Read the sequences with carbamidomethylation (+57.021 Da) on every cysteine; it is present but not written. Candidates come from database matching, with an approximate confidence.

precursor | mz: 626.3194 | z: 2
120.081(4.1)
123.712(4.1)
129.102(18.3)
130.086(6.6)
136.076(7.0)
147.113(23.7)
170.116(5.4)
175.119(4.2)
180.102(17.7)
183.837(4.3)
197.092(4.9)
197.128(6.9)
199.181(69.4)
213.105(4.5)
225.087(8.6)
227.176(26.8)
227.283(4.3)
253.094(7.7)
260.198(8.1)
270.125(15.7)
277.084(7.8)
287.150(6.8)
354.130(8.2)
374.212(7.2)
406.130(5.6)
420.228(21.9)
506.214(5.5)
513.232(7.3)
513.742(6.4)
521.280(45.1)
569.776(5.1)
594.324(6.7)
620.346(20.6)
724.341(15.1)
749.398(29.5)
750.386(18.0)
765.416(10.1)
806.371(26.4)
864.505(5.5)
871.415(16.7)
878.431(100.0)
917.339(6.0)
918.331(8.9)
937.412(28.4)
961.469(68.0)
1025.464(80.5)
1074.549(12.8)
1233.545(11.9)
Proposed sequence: LLM(+15.99)EEVTCLK (prob. 99%)
Modified residues: oxidation on M3
Theoretical neutral mass: 1250.6250 Da
Error: -0.6 ppm
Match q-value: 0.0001
Protein's organism: Trichoplusia ni
Neutral mass: 1250.624 Da
Peak annotations:
120.081(4.1) = none
123.712(4.1) = none
129.102(18.3) = y1-H2O+
130.086(6.6) = y1-NH3+
136.076(7.0) = none
147.113(23.7) = y1+
170.116(5.4) = none
175.119(4.2) = none
180.102(17.7) = none
183.837(4.3) = none
197.092(4.9) = none
197.128(6.9) = none
199.181(69.4) = a2+
213.105(4.5) = none
225.087(8.6) = none
227.176(26.8) = b2+
227.283(4.3) = none
253.094(7.7) = none
260.198(8.1) = y2+
270.125(15.7) = none
277.084(7.8) = M(+15.99)E internal
287.150(6.8) = none
354.130(8.2) = none
374.212(7.2) = b3+
406.130(5.6) = M(+15.99)EE internal
420.228(21.9) = y3+
506.214(5.5) = none
513.232(7.3) = y8++
513.742(6.4) = none
521.280(45.1) = y4+
569.776(5.1) = y9++
594.324(6.7) = p-CH4SO++
620.346(20.6) = y5+
724.341(15.1) = none
749.398(29.5) = y6+
750.386(18.0) = none
765.416(10.1) = none
806.371(26.4) = none
864.505(5.5) = none
871.415(16.7) = none
878.431(100.0) = y7+
917.339(6.0) = none
918.331(8.9) = none
937.412(28.4) = none
961.469(68.0) = y8-CH4SO+
1025.464(80.5) = y8+
1074.549(12.8) = y9-CH4SO+
1233.545(11.9) = none

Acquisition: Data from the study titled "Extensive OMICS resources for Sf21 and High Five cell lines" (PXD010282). The study covers Spodoptera frugiperda and Trichoplusia ni. Experimental condition: strain: High Five; material: cells; extract: tryptic peptides, high pH reversed-phase prefractionated; method: MaxQuant Andromeda peak list, HCD FTMS. The peptides come from proteins digested with trypsin. These are deconvoluted peaks, so an ion of higher charge, the precursor included, can appear at its 1+ m/z.